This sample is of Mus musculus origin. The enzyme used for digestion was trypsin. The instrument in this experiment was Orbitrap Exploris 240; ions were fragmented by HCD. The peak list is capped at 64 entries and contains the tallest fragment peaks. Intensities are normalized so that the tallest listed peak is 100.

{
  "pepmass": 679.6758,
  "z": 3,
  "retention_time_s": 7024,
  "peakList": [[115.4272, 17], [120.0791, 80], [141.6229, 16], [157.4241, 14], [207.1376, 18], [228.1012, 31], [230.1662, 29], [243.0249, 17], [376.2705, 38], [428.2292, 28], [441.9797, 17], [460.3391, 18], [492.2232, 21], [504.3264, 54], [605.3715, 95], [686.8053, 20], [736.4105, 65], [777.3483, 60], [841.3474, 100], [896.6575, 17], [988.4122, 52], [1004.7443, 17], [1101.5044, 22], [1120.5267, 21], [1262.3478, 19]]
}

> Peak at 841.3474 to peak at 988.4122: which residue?
Measured gap 147.0648 versus residue mass 147.0684: a match to phenylalanine (F).

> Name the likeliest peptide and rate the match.
(tmt)-M(ox)N(deam)FSDFLTVMTQK(tmt)
Confidence: very strong, 99%

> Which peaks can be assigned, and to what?
immonium F 120.08
cleaved tag 230.17
y1 376.27
b2-CH4SO 428.23
b2 492.22
y2 504.33
y3 605.37
y4 736.41
b5-CH4SO 777.35
b5 841.35
b6 988.41
b7 1101.50

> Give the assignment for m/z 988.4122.
The ion b6 gives the peak at m/z 988.4122; it corresponds to the first 6 residues (MNFSDF), charge 1+.

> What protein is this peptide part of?
Centrin-2 (Cetn2, Q9R1K9), residues 84 to 96.

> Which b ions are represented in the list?
b2, b5, b6 and b7.

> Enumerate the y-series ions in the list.
y1, y2, y3 and y4.